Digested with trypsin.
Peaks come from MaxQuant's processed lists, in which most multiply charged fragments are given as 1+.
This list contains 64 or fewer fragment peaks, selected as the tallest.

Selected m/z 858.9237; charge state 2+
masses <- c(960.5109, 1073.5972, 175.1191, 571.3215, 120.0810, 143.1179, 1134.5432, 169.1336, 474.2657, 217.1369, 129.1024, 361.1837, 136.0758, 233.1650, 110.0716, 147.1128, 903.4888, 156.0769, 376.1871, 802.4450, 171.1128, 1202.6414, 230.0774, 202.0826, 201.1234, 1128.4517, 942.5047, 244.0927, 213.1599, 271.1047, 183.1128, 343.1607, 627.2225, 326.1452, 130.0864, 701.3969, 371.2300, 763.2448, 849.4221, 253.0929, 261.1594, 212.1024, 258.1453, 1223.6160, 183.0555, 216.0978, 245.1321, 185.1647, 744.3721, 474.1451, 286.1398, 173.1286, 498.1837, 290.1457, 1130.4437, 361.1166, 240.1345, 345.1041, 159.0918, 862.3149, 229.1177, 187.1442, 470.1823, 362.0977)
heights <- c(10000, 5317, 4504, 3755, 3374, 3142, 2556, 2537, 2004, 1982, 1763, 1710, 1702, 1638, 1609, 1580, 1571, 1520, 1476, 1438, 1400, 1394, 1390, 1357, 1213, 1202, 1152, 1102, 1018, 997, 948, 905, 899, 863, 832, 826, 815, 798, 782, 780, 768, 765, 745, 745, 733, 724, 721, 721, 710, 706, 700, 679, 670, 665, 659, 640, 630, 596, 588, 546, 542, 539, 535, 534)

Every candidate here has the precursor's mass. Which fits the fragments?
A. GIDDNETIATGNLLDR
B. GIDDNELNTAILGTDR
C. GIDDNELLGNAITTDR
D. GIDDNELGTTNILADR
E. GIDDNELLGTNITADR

D - GIDDNELGTTNILADR. The b and y ions that match come to 6 for A, 7 for B, 7 for C, 12 for D and 8 for E.

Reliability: 0.99
Fragment annotation:
175.1191 y1
290.1457 y2
361.1837 y3
474.2657 y4
701.3969 y6
802.4450 y7
903.4888 y8
960.5109 y9
1073.5972 y10
1202.6414 y11
171.1128 b2
286.1398 b3
942.5047 y9-H2O
498.1837 b5-NH3
627.2225 b6-NH3
143.1179 a2
258.1453 a3
201.1234 internal-ID-CO
202.0826 internal-DN-CO
216.0978 internal-TN
229.1177 internal-ID
230.0774 internal-DN
244.0927 internal-NE
345.1041 internal-DDN
474.1451 internal-DDNE